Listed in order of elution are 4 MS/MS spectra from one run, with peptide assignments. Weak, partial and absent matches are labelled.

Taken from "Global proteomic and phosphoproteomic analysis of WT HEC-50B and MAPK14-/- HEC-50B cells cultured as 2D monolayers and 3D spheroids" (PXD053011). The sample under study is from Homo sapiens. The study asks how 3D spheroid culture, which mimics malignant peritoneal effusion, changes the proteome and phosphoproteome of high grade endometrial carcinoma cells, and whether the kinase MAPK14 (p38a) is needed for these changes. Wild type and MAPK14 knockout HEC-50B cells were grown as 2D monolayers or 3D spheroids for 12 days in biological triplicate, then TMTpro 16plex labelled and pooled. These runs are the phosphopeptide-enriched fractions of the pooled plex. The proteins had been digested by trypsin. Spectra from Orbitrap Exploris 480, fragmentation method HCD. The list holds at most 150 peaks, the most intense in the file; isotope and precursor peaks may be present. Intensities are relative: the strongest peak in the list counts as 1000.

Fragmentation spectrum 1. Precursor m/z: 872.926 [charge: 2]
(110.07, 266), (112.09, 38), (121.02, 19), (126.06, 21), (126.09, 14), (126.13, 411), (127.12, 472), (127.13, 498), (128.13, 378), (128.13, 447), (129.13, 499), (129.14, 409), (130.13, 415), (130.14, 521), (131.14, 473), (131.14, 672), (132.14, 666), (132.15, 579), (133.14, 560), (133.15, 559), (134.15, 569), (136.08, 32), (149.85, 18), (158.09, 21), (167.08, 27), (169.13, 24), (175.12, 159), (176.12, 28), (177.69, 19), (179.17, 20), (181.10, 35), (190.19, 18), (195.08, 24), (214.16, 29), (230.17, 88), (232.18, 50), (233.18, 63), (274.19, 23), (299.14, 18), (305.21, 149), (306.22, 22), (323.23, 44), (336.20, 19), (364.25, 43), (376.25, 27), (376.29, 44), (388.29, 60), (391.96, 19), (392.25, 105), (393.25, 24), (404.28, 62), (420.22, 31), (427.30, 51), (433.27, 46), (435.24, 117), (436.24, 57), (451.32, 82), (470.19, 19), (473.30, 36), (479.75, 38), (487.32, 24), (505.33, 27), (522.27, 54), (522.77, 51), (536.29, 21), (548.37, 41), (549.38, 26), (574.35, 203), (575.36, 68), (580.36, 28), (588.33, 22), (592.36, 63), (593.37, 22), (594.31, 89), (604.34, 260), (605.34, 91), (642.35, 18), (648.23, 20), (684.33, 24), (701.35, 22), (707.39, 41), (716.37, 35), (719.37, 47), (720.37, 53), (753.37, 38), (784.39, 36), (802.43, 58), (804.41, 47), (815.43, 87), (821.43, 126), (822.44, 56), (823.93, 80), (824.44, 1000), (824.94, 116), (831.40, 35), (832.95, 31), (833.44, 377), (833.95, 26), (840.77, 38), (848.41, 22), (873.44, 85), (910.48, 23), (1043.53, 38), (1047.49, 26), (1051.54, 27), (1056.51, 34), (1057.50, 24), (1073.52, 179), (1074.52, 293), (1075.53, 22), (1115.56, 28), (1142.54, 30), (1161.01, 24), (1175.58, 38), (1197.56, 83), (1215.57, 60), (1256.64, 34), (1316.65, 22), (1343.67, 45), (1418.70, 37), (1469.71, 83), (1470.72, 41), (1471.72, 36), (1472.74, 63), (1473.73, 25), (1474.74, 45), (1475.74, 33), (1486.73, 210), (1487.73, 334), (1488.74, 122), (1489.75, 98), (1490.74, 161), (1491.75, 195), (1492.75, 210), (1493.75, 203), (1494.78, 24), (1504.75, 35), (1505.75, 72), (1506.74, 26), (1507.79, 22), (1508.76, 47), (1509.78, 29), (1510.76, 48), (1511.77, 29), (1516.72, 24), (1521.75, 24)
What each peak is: 112.09 is immonium R-NH3, 126.13 is reporter, 127.12 is reporter, 127.13 is reporter, 128.13 is reporter, 128.13 is reporter, 129.13 is reporter, 129.14 is reporter, 130.13 is reporter, 130.14 is reporter, 131.14 is reporter, 131.14 is reporter, 132.14 is reporter, 132.15 is reporter, 133.14 is reporter, 133.15 is reporter, 134.15 is reporter, 158.09 is y1-NH3, 175.12 is y1, 176.12 is y1 13C, 305.21 is cleaved tag, 306.22 is cleaved tag 13C, 364.25 is a1, 392.25 is b1, 393.25 is b1 13C, 420.22 is y4, 487.32 is b2-H2O, 505.33 is b2, 574.35 is b3-H3PO4, 575.36 is b3-H3PO4 13C, 604.34 is y6, 605.34 is y6 13C, 701.35 is y7-H2O, 719.37 is y7, 823.93 is precursor-H3PO4 2+, 848.41 is y8, 1043.53 is b7-H3PO4, 1073.52 is y10, 1142.54 is y11-H3PO4, 1472.74 is b12-H3PO4, 1473.73 is b12-H3PO4 13C, 1474.74 is b12-H3PO4 13C2, 1475.74 is b12-H3PO4 13C3
Peptide: [TMTpro]-SLS[Phospho]PQEDALTGSR
How sure: 99%
Monoisotopic mass: 1743.8365 Da | Protein: Molybdenum cofactor sulfurase (MOCOS, Q96EN8) | Taxon: Homo sapiens

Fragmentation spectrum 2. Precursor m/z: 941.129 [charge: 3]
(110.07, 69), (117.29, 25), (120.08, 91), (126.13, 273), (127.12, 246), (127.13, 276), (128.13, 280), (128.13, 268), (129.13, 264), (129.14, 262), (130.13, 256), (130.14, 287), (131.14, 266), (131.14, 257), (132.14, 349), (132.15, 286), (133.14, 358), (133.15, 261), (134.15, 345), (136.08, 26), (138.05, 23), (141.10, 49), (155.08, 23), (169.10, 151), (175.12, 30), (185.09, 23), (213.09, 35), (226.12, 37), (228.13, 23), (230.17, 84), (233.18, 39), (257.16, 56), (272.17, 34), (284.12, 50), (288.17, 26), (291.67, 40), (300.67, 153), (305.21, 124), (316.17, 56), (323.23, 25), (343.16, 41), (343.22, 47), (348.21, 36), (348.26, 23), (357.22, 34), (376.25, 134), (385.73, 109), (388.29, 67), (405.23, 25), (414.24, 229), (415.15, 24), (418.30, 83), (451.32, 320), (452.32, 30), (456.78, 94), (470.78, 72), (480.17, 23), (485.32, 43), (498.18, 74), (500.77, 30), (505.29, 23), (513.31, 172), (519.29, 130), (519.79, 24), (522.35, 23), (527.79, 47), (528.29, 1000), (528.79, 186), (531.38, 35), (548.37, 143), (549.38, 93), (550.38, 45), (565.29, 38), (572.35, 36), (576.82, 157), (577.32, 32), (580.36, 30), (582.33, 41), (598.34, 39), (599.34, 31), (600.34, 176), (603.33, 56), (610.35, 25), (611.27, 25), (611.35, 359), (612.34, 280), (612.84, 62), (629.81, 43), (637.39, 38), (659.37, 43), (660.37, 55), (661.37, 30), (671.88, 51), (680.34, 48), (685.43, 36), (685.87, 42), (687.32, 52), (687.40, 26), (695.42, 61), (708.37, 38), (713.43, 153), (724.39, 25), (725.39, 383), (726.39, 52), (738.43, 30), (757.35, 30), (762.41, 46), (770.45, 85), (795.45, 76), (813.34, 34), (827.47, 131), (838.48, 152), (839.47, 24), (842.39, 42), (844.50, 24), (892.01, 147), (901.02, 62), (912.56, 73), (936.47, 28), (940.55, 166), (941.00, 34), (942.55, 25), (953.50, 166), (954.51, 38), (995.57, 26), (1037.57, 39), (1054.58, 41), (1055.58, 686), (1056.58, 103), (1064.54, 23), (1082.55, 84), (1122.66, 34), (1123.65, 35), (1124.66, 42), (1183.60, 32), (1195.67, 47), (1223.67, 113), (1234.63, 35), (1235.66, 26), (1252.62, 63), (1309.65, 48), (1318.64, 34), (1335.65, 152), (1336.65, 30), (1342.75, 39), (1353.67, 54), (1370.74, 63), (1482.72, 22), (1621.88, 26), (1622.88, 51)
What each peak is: 110.07 is immonium H, 120.08 is immonium F, 126.13 is reporter, 127.12 is reporter, 127.13 is reporter, 128.13 is reporter, 128.13 is reporter, 129.13 is reporter, 129.14 is reporter, 130.13 is reporter, 130.14 is reporter, 131.14 is reporter, 131.14 is reporter, 132.14 is reporter, 132.15 is reporter, 133.14 is reporter, 133.15 is reporter, 134.15 is reporter, 141.10 is int. PA-CO, 169.10 is int. PA, 185.09 is int. DP-CO, 213.09 is int. DP, 228.13 is int. LN, 257.16 is b2 2+, 284.12 is int. DPA, 291.67 is b3-H2O 2+, 300.67 is b3 2+, 305.21 is cleaved tag, 316.17 is int. PAF, 343.16 is int. DLN, 348.21 is b4-H2O 2+, 348.26 is a1, 357.22 is b4 2+, 376.25 is b1, 385.73 is b5 2+, 405.23 is b6-H2O 2+, 414.24 is b6 2+, 451.32 is y1, 452.32 is y1 13C, 470.78 is b7 2+, 485.32 is a2, 513.31 is b2, 519.29 is b8-H2O 2+, 519.79 is b8-H2O 2+ 13C, 528.29 is b8 2+, 528.79 is b8 2+ 13C, 572.35 is a3, 576.82 is b9 2+, 577.32 is b9 2+ 13C, 582.33 is b3-H2O, 600.34 is b3, 603.33 is b10-H2O 2+, 611.35 is y2, 612.34 is b10 2+, 612.84 is b10 2+ 13C, 685.43 is a4, 685.87 is b11 2+, 695.42 is b4-H2O, 708.37 is y3-NH3, 713.43 is b4, 725.39 is y3, 726.39 is y3 13C, 770.45 is b5, 827.47 is b6, 838.48 is y4, 839.47 is y4 13C, 936.47 is y5-NH3, 953.50 is y5, 954.51 is y5 13C, 1037.57 is b8-H2O, 1055.58 is b8, 1056.58 is b8 13C, 1064.54 is y6-H2O, 1082.55 is y6, 1183.60 is y7, 1195.67 is a10, 1223.67 is b10, 1252.62 is y8-H3PO4, 1342.75 is a11, 1353.67 is y9-H3PO4, 1370.74 is b11
Peptide: [TMTpro]-AHSLGGLDPAFTS[Phospho]TEDLNC[Carbamidomethyl]K[TMTpro]
How sure: 85%
Not ruled out: [TMTpro]-AHSLGGLDPAFT[Phospho]STEDLNC[Carbamidomethyl]K[TMTpro] [10%]
The site of the modification is ambiguous.
Monoisotopic mass: 2820.3651 Da | Protein: Signal-induced proliferation-associated 1-like protein 3 (SIPA1L3, O60292) | Taxon: Homo sapiens

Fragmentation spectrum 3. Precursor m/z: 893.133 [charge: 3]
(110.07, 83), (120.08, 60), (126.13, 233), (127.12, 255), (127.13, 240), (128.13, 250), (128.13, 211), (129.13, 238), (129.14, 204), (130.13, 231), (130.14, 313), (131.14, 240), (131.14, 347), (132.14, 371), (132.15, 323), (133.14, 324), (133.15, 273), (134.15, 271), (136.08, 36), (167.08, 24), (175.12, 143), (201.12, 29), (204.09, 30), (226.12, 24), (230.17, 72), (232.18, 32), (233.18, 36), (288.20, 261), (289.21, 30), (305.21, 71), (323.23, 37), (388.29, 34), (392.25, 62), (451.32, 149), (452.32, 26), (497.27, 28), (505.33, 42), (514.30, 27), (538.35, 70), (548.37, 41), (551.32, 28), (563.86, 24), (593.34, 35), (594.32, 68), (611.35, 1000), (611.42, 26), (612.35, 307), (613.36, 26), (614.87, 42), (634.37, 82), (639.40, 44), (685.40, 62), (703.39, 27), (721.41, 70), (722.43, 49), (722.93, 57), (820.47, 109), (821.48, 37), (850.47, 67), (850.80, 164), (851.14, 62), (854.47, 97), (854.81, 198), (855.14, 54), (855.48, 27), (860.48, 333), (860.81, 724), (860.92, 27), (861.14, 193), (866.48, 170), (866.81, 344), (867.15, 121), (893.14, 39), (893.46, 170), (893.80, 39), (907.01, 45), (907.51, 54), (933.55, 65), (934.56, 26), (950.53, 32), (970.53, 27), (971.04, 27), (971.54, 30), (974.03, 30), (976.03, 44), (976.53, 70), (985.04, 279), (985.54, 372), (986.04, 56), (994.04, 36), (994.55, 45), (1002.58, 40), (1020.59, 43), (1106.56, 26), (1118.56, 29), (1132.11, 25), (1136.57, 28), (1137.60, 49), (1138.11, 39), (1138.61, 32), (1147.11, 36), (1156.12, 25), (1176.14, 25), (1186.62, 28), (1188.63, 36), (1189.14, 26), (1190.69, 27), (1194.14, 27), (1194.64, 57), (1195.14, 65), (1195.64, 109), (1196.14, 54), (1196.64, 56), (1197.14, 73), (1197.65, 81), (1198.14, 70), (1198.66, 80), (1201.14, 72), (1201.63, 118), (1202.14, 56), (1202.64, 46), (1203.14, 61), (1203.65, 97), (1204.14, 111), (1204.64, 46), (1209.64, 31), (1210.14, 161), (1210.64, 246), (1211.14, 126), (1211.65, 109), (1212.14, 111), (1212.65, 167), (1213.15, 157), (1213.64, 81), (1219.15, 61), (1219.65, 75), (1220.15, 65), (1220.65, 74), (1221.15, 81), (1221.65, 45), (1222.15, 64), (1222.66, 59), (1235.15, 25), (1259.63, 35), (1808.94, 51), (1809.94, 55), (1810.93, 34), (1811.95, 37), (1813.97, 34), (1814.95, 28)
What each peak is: 126.13 is reporter, 127.12 is reporter, 127.13 is reporter, 128.13 is reporter, 128.13 is reporter, 129.13 is reporter, 129.14 is reporter, 130.13 is reporter, 130.14 is reporter, 131.14 is reporter, 131.14 is reporter, 132.14 is reporter, 132.15 is reporter, 133.14 is reporter, 133.15 is reporter, 134.15 is reporter, 175.12 is y1, 288.20 is y2, 289.21 is y2 13C, 305.21 is cleaved tag, 392.25 is b1, 497.27 is y4-NH3, 505.33 is b2, 514.30 is y4, 593.34 is y5-H2O, 594.32 is y5-NH3, 611.35 is y5, 612.35 is y5 13C, 613.36 is y5 13C2, 634.37 is b3, 703.39 is b4-H2O, 721.41 is b4, 722.43 is b11 2+, 722.93 is b11 2+ 13C, 820.47 is b5, 821.48 is b5 13C, 860.48 is precursor-H3PO4 3+, 860.81 is precursor-H3PO4 3+ 13C, 861.14 is precursor-H3PO4 3+ 13C2, 907.01 is b16 2+, 907.51 is b16 2+ 13C, 933.55 is b6, 934.56 is b6 13C, 950.53 is b17 2+, 985.04 is b18-H3PO4 2+, 985.54 is b18-H3PO4 2+ 13C, 986.04 is b18-H3PO4 2+ 13C2, 1002.58 is b7-H2O, 1020.59 is b7, 1136.57 is y12-H3PO4, 1190.69 is b9
Peptide: [TMTpro]-SLESVLSLGPRPTGGGSS[Phospho]PPEIR
How sure: 98%
Monoisotopic mass: 2676.3809 Da | Protein: Non-receptor tyrosine-protein kinase TNK1 (TNK1, Q13470) | Taxon: Homo sapiens

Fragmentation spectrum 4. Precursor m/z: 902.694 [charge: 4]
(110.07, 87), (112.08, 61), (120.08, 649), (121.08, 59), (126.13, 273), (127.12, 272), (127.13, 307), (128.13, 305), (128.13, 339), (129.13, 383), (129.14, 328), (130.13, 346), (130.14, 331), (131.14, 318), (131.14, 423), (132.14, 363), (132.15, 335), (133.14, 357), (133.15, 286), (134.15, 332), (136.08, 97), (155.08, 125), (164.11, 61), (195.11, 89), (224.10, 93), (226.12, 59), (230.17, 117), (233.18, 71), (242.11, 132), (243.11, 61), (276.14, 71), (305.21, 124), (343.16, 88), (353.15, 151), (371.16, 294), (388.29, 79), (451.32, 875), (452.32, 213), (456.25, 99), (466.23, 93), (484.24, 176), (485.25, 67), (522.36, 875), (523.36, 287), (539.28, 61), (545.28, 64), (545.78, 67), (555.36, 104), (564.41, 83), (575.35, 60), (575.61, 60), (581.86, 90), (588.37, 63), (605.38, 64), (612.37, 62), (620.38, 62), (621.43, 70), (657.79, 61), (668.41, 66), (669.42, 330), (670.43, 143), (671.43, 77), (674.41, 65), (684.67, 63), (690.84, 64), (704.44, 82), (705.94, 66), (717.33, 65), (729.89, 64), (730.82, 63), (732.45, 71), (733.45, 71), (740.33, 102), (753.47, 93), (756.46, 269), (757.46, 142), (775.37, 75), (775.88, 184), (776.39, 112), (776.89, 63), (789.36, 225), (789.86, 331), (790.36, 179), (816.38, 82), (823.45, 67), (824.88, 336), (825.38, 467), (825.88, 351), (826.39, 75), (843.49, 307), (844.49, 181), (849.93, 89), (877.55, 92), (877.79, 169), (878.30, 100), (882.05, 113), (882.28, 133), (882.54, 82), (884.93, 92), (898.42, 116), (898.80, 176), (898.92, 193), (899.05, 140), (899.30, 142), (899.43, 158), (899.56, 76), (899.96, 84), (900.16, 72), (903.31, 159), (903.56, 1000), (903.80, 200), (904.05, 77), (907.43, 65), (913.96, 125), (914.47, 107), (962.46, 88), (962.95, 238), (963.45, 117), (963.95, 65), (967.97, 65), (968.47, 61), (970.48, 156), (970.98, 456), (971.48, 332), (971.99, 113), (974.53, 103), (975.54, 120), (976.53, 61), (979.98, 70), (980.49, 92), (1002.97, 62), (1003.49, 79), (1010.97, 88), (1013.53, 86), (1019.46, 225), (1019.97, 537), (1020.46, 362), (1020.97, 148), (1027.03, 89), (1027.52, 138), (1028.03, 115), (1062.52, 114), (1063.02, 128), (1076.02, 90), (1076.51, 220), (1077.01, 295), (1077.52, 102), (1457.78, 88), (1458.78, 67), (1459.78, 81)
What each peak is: 120.08 is immonium F, 121.08 is immonium F 13C, 126.13 is reporter, 127.12 is reporter, 127.13 is reporter, 128.13 is reporter, 128.13 is reporter, 129.13 is reporter, 129.14 is reporter, 130.13 is reporter, 130.14 is reporter, 131.14 is reporter, 131.14 is reporter, 132.14 is reporter, 132.15 is reporter, 133.14 is reporter, 133.15 is reporter, 134.15 is reporter, 224.10 is int. PGS-H2O, 242.11 is int. PGS, 305.21 is cleaved tag, 371.16 is int. PGSE, 451.32 is y1, 452.32 is y1 13C, 484.24 is b5-H2O 2+, 522.36 is y2, 523.36 is y2 13C, 545.28 is b7-H3PO4 2+, 545.78 is b7-H3PO4 2+ 13C, 669.42 is y3, 670.43 is y3 13C, 671.43 is y3 13C2, 690.84 is b10-H3PO4 2+, 730.82 is b10-H2O 2+, 756.46 is y4, 757.46 is y4 13C, 775.88 is b12-H3PO4 2+, 776.39 is b12-H3PO4 2+ 13C, 776.89 is b12-H3PO4 2+ 13C2, 789.36 is b11 2+, 789.86 is b11 2+ 13C, 790.36 is b11 2+ 13C2, 824.88 is b12 2+, 825.38 is b12 2+ 13C, 825.88 is b12 2+ 13C2, 826.39 is b12 2+ 13C3, 843.49 is y5, 844.49 is y5 13C, 898.42 is b13 2+, 898.92 is b13 2+ 13C, 899.43 is b13 2+ 13C2, 962.46 is b14 2+, 970.48 is b15-H3PO4 2+, 974.53 is y6, 975.54 is y6 13C, 1010.97 is b15-NH3 2+, 1019.46 is b15 2+, 1019.97 is b15 2+ 13C, 1020.46 is b15 2+ 13C2, 1020.97 is b15 2+ 13C3, 1027.03 is b16-H3PO4 2+, 1076.02 is b16 2+, 1076.51 is b16 2+ 13C, 1077.01 is b16 2+ 13C2, 1457.78 is y11, 1458.78 is y11 13C, 1459.78 is y11 13C2
Peptide: [TMTpro]-S[Phospho]VEERDSGSFVAFQNIPGSELMSSFAK[TMTpro]
How sure: 50%
Not ruled out: [TMTpro]-SVEERDS[Phospho]GSFVAFQNIPGSELMSSFAK[TMTpro] [40%]; [TMTpro]-SVEERDSGS[Phospho]FVAFQNIPGSELMSSFAK[TMTpro] [10%]
The site of the modification is ambiguous.
Protein: Lamina-associated polypeptide 2, isoform alpha (TMPO, P42166) | Taxon: Homo sapiens